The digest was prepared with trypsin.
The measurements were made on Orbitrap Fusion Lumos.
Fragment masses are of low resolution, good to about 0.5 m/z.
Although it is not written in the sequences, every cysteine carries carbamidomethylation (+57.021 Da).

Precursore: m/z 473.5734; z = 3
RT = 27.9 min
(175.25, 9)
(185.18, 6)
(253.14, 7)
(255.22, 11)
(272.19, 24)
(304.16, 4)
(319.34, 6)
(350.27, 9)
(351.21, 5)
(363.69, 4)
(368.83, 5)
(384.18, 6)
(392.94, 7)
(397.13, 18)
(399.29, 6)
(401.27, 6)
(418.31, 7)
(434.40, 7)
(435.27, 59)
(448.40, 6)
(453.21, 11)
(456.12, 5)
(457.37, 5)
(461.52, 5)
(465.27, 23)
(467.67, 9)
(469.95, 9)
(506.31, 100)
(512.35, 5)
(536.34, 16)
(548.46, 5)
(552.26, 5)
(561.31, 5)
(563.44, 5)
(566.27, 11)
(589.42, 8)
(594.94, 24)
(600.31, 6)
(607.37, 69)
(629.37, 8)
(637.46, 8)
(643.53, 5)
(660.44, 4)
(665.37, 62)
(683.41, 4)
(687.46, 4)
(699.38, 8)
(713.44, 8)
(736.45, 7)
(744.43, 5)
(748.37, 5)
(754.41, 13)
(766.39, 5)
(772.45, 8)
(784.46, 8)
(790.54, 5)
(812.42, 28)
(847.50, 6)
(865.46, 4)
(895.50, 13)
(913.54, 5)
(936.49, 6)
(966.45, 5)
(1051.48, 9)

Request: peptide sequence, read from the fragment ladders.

From precursor m/z 473.5734 and charge 3+, the neutral mass comes to 1417.698 Da.

y series, reading in from the C-terminus, initial value water plus a proton (19.018):
y1 175.25: +156.23 = R
y2 272.19: +96.94 = P
y3 435.27: +163.08 = Y
y4 506.31: +71.04 = A
y5 607.37: +101.06 = T
y6 754.41: +147.04 = F
Delta mass, final y ion to intact peptide (MH+): 664.30 = a gap, not read here

b series, N-terminal end first, starting from the mass of a proton (1.007):
b ion 350.27: +349.26 = a mass that would fit W + Y
b ion 465.27: +115.00 = D
b ion 536.34: +71.07 = A
b ion 665.37: +129.03 = E
b ion 812.42: +147.05 = F
b ion 913.54: +101.12 = T

So far the sequence reads <349.26>DAEFTAYPR, with masses in place of the unread parts.

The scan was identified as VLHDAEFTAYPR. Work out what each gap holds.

349.26 = VLH (calculated 349.211)
Total: 1417.699 Da calculated, 1417.698 Da from the precursor.

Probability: 0.99
Peak assignments:
- 175.25: y1
- 185.18: a2
- 255.22: y2-17
- 272.19: y2
- 304.16: y5^2
- 350.27: b3
- 435.27: y3
- 457.37: b8^2
- 465.27: b4
- 467.67: precursor-18^3
- 506.31: y4
- 536.34: b5
- 589.42: y5-18
- 594.94: y10-18^2
- 607.37: y5
- 660.44: y11^2
- 665.37: b6
- 736.45: y6-18
- 754.41: y6
- 784.46: a7
- 812.42: b7
- 865.46: y7-18
- 895.50: b8-18
- 913.54: b8
- 936.49: y8-18
- 1051.48: y9-18